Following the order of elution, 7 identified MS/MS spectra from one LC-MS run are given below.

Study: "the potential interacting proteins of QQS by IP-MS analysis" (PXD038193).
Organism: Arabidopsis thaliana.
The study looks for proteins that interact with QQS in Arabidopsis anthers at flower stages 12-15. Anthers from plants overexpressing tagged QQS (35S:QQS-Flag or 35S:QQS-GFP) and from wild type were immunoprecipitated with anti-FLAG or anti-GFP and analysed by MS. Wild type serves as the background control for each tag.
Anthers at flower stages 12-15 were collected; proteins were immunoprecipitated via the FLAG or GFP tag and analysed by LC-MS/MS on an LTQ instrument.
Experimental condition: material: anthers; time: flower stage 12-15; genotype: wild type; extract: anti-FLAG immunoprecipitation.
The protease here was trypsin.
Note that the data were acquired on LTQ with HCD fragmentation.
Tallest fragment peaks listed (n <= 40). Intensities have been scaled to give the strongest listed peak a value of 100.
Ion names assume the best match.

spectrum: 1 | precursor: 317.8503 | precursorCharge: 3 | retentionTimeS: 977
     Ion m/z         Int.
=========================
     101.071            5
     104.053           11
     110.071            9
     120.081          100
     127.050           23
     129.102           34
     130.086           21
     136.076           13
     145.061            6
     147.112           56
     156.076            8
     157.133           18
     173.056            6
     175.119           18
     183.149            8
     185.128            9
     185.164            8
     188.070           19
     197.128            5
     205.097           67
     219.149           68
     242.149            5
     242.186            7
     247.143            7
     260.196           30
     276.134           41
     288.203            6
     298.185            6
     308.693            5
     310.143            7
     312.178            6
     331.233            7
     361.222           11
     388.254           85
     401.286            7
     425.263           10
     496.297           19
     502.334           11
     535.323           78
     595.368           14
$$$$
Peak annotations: H immonium (110.071), a2 (145.061), b2 (173.056), y1 (175.119), y5++ (298.185), y2 (312.178), y3 (425.263), y4 (496.297), y5 (595.368)
Best hit: GDAIVALHR
Chance of being right: 90%
Molecular formula: C41H70N14O12; Calculated monoisotopic mass: 950.5298 Da; Protein: Pyruvate kinase (MAH20.13, Q9FNN1)

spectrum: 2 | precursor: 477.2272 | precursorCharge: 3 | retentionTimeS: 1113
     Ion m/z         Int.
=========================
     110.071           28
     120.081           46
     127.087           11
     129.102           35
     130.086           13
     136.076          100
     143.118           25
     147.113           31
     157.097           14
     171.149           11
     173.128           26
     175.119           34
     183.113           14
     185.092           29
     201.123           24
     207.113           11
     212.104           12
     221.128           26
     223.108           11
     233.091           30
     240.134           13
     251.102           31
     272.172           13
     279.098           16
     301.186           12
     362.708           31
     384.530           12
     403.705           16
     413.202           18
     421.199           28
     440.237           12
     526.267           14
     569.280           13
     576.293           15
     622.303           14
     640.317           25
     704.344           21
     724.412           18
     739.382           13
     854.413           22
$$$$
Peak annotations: H immonium (110.071), Y immonium (136.076), y1 (175.119), a2 (251.102), b2 (279.098), y10+++ (384.530), DPSI internal (413.202), y3 (440.237), y4 (569.280), y10++ (576.293), y5-H2O (622.303), y5 (640.317), y6 (739.382), y7 (854.413)
Best hit: YDPSIDVAEQHR
Chance of being right: 99%
Molecular formula: C61H92N18O22; Calculated monoisotopic mass: 1428.6634 Da

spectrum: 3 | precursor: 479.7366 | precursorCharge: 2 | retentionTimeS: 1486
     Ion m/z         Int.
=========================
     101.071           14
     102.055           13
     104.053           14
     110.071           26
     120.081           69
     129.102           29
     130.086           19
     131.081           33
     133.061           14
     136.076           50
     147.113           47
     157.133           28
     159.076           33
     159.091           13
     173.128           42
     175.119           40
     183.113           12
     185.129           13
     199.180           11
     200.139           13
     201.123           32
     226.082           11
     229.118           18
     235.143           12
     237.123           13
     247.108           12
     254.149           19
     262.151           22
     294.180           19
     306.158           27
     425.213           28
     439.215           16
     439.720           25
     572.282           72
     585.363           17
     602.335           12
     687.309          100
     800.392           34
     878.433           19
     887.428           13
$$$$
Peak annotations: F immonium (120.081), a2 (131.081), Y immonium (136.076), b2 (159.076), SL-CO internal (173.128), y1 (175.119), SL-H2O internal (183.113), SL internal (201.123), LD internal (229.118), b3-H2O (254.149), y2 (262.151), y3 (425.213), y4 (572.282), y5 (687.309), y6 (800.392), y7 (887.428)
Best hit: ASLDFYSR
Chance of being right: 99%
Molecular formula: C43H63N11O14; Calculated monoisotopic mass: 957.4556 Da

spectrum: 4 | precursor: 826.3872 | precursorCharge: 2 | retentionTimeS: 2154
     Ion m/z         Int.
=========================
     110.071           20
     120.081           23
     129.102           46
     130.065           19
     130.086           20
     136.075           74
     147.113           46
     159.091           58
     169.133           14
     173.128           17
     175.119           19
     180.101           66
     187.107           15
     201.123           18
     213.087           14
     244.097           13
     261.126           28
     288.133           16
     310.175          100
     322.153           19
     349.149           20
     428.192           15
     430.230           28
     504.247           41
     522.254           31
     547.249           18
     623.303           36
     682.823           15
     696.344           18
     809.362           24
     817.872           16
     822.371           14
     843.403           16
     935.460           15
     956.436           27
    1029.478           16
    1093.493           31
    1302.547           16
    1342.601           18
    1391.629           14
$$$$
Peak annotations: H immonium (110.071), F immonium (120.081), y1-H2O (129.102), y1-NH3 (130.086), Y immonium (136.075), y1 (147.113), W immonium (159.091), PD internal (213.087), b2 (288.133), y2 (310.175), b4-H2O (428.192), y4-H2O (504.247), y4 (522.254), y9++ (547.249), y5 (623.303), y12++ (682.823), b6 (696.344), y7 (809.362), prec-NH3++ (817.872), b7 (843.403), y8 (956.436), b9 (1029.478), y9 (1093.493), b12 (1342.601)
Best hit: WTSALHFADTPDYK
Chance of being right: 99%
Molecular formula: C77H106N18O23; Calculated monoisotopic mass: 1650.7678 Da

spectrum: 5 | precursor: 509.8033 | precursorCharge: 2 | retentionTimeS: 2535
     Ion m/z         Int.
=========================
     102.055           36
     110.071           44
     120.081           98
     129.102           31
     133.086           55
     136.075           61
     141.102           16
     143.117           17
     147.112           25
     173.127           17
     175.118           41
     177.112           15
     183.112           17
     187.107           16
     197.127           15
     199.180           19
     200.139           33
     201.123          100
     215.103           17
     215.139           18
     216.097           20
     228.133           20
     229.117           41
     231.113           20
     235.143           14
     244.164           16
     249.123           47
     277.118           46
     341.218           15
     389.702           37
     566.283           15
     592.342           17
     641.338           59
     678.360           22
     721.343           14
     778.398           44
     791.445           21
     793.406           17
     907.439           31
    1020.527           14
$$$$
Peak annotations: F immonium (120.081), y1-H2O (129.102), y1 (147.112), a2 (187.107), b2 (215.103), y5 (592.342)
Best hit: VDVLFANIK
Chance of being right: 90%
Molecular formula: C48H79N11O13; Calculated monoisotopic mass: 1017.5859 Da

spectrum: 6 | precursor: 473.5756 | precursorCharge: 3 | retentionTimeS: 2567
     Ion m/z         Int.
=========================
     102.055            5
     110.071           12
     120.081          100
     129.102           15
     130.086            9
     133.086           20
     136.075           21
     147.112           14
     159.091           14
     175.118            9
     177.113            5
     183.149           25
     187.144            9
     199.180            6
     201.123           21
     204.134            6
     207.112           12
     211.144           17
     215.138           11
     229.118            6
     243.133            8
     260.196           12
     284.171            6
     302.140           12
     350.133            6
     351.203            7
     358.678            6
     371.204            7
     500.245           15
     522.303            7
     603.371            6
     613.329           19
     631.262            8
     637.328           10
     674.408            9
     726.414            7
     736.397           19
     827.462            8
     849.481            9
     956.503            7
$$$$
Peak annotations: E immonium (102.055), H immonium (110.071), F immonium (120.081), y1-H2O (129.102), y1-NH3 (130.086), y1 (147.112), TL-CO internal (187.144), DI-CO internal (201.123), a2 (207.112), TL internal (215.138), DI internal (229.118), IE internal (243.133), y2 (284.171), b3 (350.133), y3 (371.204), y4 (500.245), y5 (613.329), y6 (726.414), y7 (827.462), y8 (956.503)
Best hit: FSDIETLIESHK
Chance of being right: 99%
Molecular formula: C63H99N15O22; Calculated monoisotopic mass: 1417.7089 Da

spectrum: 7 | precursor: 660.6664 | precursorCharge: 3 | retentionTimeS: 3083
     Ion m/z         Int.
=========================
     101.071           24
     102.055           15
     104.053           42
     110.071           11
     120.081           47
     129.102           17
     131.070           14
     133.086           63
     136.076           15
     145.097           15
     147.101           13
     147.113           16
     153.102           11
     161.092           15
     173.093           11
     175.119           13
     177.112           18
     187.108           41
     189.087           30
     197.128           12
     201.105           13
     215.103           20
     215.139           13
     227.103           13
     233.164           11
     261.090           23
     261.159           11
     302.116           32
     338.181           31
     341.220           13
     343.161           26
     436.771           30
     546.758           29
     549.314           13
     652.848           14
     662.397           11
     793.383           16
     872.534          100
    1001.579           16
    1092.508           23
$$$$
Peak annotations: Q immonium (101.071), E immonium (102.055), H immonium (110.071), F immonium (120.081), Y immonium (136.076), y1 (175.119), a2 (187.108), b2 (215.103), y2 (338.181), b3 (343.161), y8++ (546.758), y8 (1092.508)
Best hit: DVQFLLTAPEIYHDYR
Chance of being right: 90%
Molecular formula: C92H134N22O27; Calculated monoisotopic mass: 1978.9789 Da